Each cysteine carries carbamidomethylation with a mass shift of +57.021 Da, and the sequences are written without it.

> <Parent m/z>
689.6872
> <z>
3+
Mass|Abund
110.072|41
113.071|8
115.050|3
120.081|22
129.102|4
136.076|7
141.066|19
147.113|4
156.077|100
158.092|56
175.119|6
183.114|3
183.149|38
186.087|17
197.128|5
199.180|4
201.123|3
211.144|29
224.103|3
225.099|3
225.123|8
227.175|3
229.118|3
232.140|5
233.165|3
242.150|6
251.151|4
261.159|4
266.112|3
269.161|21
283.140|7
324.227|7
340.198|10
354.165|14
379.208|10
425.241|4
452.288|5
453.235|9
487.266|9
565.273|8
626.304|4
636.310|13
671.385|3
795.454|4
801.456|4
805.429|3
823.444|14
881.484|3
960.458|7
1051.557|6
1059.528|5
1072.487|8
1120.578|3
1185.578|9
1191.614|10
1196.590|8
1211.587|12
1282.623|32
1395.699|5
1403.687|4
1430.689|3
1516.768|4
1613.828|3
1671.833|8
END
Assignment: NAPLLQFSHVECALFALH
How sure: 0.99
Alternative assignments: none close
PTMs: only the fixed ones | Formula: C95H143N25O25S | Calculated mass: 2066.0408 Da | Cleavages seen: 12 of 17 | Specificity: one end was not made by the enzyme
Assigned peaks: 110.072 -> H immonium; 120.081 -> F immonium; 156.077 -> y1; 158.092 -> a2; 183.149 -> PL-CO internal; 186.087 -> b2; 199.180 -> LL-CO internal; 201.123 -> VE-CO internal; 211.144 -> PL internal; 225.099 -> SH internal; 227.175 -> LL internal; 229.118 -> VE internal; 233.165 -> LF-CO internal; 242.150 -> LQ internal; 251.151 -> y2-H2O; 261.159 -> LF internal; 266.112 -> b3-NH3; 269.161 -> y2; 283.140 -> b3; 324.227 -> PLL internal; 340.198 -> y3; 452.288 -> PLLQ internal; 487.266 -> y4; 671.385 -> y6; 960.458 -> y8; 1059.528 -> y9; 1196.590 -> y10; 1430.689 -> y12; 1671.833 -> y14

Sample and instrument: Organisms in this study: Spodoptera frugiperda and Trichoplusia ni. Proteins were cut into peptides with trypsin. The peak lists were processed by MaxQuant, which moves fragments of known charge to their 1+ m/z.